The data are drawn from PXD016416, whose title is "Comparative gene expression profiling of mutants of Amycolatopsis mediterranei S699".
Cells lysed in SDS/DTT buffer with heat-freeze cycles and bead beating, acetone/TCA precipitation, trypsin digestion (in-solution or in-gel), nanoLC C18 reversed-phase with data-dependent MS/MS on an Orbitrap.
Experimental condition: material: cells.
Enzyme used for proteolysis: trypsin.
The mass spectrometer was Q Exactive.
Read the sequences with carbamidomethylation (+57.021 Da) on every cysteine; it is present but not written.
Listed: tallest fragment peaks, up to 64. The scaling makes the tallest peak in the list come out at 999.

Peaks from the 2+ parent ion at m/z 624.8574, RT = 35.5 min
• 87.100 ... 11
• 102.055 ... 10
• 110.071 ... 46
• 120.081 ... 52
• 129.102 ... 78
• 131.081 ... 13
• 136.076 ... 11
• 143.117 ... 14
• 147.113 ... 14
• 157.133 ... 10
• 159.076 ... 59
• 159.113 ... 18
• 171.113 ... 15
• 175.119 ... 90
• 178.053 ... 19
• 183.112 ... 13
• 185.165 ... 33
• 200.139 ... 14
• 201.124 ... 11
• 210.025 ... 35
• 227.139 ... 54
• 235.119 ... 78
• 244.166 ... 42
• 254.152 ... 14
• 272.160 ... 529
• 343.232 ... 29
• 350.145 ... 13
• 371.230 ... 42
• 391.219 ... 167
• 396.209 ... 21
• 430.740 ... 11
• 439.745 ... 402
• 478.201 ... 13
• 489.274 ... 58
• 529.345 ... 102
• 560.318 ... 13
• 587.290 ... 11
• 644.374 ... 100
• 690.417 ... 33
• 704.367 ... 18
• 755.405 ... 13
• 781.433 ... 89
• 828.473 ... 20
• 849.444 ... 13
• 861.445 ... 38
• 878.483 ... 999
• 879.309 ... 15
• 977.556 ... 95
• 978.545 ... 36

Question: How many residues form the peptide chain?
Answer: It contains 11 residues.

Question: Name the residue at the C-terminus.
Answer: That is arginine (R).

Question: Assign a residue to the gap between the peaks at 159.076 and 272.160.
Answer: The match is leucine or isoleucine (L/I): gap 113.084, residue mass 113.084.

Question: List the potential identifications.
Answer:
1) TGIVPHDQLLR, 0.99

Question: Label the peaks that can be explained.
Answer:
y1 +R	175.119
y4 +QLL	529.345
y5 +D	644.374
y6 +H	781.433
y6^2	391.219
y7 +P	878.483
y7^2	439.745
y8 +V	977.556
b2 +TG	159.076
b3 +I	272.160
b4 +V	371.230
y7-H2O^2	430.740
b3-H2O	254.152
a2	131.081
a3	244.166
a4	343.232
int GI-CO	143.117
int GI	171.113
int PH	235.119
int PHD	350.145
int PHDQ	478.201
immonium H	110.071

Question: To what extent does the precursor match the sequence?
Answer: Calculation gives m/z 624.8566, hence an error of +1.3 ppm.

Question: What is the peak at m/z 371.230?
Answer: The ion observed at m/z 371.230 is b4. It represents the first 4 residues (TGIV), charge 1+.